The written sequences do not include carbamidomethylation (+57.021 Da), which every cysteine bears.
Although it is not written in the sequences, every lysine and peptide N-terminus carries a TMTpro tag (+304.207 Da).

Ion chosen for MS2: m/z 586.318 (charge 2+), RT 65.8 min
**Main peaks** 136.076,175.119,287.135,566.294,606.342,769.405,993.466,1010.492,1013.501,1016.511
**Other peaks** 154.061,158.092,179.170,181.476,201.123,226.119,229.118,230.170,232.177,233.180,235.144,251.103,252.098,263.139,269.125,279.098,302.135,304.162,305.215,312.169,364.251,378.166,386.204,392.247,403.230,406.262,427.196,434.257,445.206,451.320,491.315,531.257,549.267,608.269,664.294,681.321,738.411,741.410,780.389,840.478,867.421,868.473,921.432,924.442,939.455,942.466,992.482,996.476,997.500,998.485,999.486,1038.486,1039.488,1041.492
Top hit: SVDYVER
Est. probability: 0.99
Not ruled out: n/a
Molecular formula: C45[13C]7H83N11[15N]2O17
Intensity explained: 60%
Bonds covered: 6 of 6
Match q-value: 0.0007
Neutral mass: 1170.621 Da
Termini: one end was not made by the enzyme
Peak identities:
136.076	imm Y
158.092	y1-NH3+
175.119	y1+
201.123	VE-CO internal
229.118	VE internal
235.144	YV-CO internal
251.103	DY-CO internal
263.139	YV internal
279.098	DY internal
287.135	y2-NH3+
304.162	y2+
305.215	whole tag
364.251	a1+
378.166	VDY internal
386.204	y3-NH3+
392.247	b1+
403.230	y3+
491.315	b2+
549.267	y4-NH3+
566.294	y4+
606.342	b3+
664.294	y5-NH3+
681.321	y5+
741.410	a4+
769.405	b4+
780.389	y6+
840.478	a5+
868.473	b5+

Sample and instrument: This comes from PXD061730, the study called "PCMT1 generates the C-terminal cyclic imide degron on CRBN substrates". The study's record names Homo sapiens and Mus musculus. Sample conditions: run type: fraction series; material: hippocampus; tmt channels: wild type and Crbn knockout mice (4 each); fraction: 10. Digestion of the proteins employed trypsin. For these measurements the instrument was Orbitrap Eclipse and fragmentation was done by HCD.